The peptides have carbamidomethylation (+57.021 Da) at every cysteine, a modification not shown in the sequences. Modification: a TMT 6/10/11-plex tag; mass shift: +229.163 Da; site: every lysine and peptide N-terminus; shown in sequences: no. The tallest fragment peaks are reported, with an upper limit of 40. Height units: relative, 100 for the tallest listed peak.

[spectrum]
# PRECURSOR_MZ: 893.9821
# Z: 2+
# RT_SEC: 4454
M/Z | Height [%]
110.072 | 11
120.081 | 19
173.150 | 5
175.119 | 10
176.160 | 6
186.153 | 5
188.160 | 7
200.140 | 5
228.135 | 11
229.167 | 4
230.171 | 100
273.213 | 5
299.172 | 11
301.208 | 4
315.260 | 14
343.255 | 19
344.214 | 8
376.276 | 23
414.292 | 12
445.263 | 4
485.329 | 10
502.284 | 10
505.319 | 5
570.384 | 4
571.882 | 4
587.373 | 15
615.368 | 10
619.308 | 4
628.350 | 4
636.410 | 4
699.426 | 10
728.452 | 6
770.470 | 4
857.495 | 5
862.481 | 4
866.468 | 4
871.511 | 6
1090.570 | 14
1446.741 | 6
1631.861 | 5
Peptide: NTGIIEM[Oxidation]FMEK
Certainty: 0.55
Alternative assignments: NTGIIEMFM[Oxidation]EK, 0.45
Localization is not certain.
Protein's organism: Mus musculus | Observed mass: 1785.950 Da
Peak labels for the leading candidate: 120.081: immonium F; 230.171: intact tag; 344.214: b1; 376.276: y1; 445.263: b2; 502.284: b3; 505.319: y2; 587.373: a4; 615.368: b4; 728.452: b5; 857.495: b6; 866.468: y5-CH4SO

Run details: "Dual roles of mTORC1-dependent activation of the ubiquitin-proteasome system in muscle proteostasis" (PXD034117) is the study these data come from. The sample under study is from Mus musculus. Protein cleavage by trypsin. The instrument in this experiment was Q Exactive HF.